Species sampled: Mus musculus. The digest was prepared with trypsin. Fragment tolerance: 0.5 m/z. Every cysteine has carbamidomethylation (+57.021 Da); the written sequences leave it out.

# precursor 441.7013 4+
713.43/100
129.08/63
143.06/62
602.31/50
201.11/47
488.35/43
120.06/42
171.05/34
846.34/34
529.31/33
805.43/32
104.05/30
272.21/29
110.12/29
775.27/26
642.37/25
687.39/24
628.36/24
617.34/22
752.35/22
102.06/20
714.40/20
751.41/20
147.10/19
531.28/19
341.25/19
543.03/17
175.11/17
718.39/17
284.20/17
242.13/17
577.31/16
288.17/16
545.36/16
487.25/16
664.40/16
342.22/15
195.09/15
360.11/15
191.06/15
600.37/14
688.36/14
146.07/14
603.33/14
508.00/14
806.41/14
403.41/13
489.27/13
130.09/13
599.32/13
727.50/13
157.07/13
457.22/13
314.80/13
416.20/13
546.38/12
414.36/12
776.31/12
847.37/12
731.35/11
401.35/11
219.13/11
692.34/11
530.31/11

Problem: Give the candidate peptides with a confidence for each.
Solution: ASRGDDEDISTEFGHK
Confidence in the match: 0.99

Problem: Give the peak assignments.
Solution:
mz,ion
129.08,y1-H2O
602.31,b6
488.35,y4
120.06,Imm-F
171.05,y3++
846.34,b8
805.43,y7
110.12,Imm-H
617.34,y5
147.10,y1
341.25,y3
718.39,y6
284.20,y2
487.25,b5
603.33,b6 isotope
806.41,y7 isotope
403.41,y7++
489.27,y4 isotope
599.32,y5-H2O
847.37,b8 isotope
731.35,b7

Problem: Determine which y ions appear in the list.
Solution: y1, y2, y3, y4, y5, y6 and y7.

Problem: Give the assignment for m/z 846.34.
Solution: Ion b8 is the peak at m/z 846.34: the first 8 residues (ASRGDDED), charge 1+.